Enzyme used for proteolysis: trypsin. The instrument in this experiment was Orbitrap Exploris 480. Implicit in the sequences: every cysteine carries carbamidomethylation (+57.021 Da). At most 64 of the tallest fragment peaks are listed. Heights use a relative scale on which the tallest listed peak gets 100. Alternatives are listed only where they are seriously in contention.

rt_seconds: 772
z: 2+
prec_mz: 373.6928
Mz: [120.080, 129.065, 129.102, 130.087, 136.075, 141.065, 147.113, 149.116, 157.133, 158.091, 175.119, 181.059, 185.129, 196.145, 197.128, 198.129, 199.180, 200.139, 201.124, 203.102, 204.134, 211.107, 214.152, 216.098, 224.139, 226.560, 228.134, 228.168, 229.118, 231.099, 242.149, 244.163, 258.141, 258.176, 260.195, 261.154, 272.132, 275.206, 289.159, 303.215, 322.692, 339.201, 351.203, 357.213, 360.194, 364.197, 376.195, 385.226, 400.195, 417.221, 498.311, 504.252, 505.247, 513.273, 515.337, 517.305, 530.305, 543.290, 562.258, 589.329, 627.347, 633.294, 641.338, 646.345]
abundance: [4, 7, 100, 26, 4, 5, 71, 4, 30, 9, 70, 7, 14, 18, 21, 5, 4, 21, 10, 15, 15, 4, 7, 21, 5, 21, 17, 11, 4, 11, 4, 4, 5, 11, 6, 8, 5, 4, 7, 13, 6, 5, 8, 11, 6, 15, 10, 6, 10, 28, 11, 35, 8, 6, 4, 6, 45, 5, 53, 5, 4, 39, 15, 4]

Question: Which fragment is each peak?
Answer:
175.12 y(1)
289.16 y(2)
376.20 y(3)
562.26 y(5)
633.29 y(6)
185.13 b(2)
242.15 b(3)
158.09 y(1)-NH3
272.13 y(2)-NH3
224.14 b(3)-H2O
157.13 a(2)
214.15 a(3)

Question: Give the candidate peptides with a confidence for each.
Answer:
1) LAGESNR (confident)

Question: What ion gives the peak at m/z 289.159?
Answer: m/z 289.159 is assigned as y(2), that is, the last 2 residues (NR), charge 1+.